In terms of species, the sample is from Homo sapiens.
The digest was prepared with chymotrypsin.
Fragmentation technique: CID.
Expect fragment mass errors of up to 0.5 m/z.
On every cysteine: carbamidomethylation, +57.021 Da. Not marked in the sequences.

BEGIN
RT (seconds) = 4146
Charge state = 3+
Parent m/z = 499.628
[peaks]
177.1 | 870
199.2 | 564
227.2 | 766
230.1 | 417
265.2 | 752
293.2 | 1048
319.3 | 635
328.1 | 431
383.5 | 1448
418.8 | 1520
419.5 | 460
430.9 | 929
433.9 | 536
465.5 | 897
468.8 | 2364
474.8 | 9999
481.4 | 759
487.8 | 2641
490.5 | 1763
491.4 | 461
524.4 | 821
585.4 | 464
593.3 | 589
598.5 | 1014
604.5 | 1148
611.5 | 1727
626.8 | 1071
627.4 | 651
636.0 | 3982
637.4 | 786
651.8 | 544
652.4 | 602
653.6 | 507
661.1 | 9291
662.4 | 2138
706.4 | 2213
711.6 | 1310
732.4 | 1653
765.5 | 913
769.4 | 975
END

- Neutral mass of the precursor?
  It is 1495.862 Da, since (m/z − 1.00728) × 3 gives that value.

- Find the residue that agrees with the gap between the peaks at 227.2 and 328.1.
  A difference of 100.9 is observed; it matches threonine (T), residue mass 101.0.

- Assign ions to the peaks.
  - 177.1: y(2)
- 732.4: y(8)
- 430.9: y(9)^2+
- 585.4: y(12)^2+
- 636.0: y(13)^2+
- 227.2: b(2)
- 328.1: b(3)
- 524.4: b(5)
- 637.4: b(6)
- 765.5: b(7)
- 383.5: b(7)^2+
- 418.8: b(8)^2+
- 611.5: b(12)^2+
- 661.1: b(13)^2+
- 711.6: b(14)^2+
- 199.2: a(2)

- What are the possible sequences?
  LITPVLQAGKAEVTG
Confidence in the match: 99%